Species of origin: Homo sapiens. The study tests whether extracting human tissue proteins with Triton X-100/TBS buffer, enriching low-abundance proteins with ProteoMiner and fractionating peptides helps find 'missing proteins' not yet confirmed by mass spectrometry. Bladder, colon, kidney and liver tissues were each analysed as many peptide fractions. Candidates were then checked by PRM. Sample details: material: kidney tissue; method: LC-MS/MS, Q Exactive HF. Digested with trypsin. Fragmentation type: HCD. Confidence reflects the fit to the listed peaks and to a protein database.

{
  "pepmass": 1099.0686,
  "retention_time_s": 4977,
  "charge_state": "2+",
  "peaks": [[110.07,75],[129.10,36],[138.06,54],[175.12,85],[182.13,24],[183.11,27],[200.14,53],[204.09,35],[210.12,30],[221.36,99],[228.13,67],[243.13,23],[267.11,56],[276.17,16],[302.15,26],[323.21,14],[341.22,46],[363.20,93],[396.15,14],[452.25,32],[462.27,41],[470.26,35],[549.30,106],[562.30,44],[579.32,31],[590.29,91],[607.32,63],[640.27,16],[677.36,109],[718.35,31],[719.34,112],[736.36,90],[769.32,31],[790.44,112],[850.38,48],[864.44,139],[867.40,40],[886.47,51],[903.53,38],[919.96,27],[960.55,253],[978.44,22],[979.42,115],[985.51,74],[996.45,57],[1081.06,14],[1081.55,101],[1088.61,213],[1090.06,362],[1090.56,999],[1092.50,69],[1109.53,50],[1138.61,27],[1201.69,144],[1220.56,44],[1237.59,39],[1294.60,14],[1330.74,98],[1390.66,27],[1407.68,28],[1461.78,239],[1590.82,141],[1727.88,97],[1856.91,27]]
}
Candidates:
1) QVLEHEMEIQGLLQSVSTR - near certain, 99%
PTMs: none
Calculated mass: 2196.1209 Da
Mass error: +0.8 ppm
Taxon: Homo sapiens
Peak labels:
| m/z | ion |
|---|---|
| 175.12 | y1 |
| 276.17 | y2 |
| 363.20 | y3 |
| 462.27 | y4 |
| 549.30 | y5 |
| 677.36 | y6 |
| 790.44 | y7 |
| 903.53 | y8 |
| 960.55 | y9 |
| 1088.61 | y10 |
| 1201.69 | y11 |
| 1330.74 | y12 |
| 1461.78 | y13 |
| 1590.82 | y14 |
| 1727.88 | y15 |
| 864.44 | y15^2 |
| 1856.91 | y16 |
| 985.51 | y17^2 |
| 228.13 | b2 |
| 341.22 | b3 |
| 470.26 | b4 |
| 607.32 | b5 |
| 736.36 | b6 |
| 867.40 | b7 |
| 996.45 | b8 |
| 1109.53 | b9 |
| 1237.59 | b10 |
| 1294.60 | b11 |
| 1407.68 | b12 |
| 919.96 | y16-18^2 |
| 210.12 | b2-18 |
| 323.21 | b3-18 |
| 452.25 | b4-18 |
| 590.29 | b5-17 |
| 718.35 | b6-18 |
| 719.34 | b6-17 |
| 850.38 | b7-17 |
| 978.44 | b8-18 |
| 979.42 | b8-17 |
| 1092.50 | b9-17 |
| 1220.56 | b10-17 |
| 1390.66 | b12-17 |
| 200.14 | a2 |
| 579.32 | a5 |
| 1090.06 | p-18^2 |
| 1090.56 | p-17^2 |
| 243.13 | internal LE |
| 267.11 | internal EH |
| 396.15 | internal EHE |
| 110.07 | imm. H |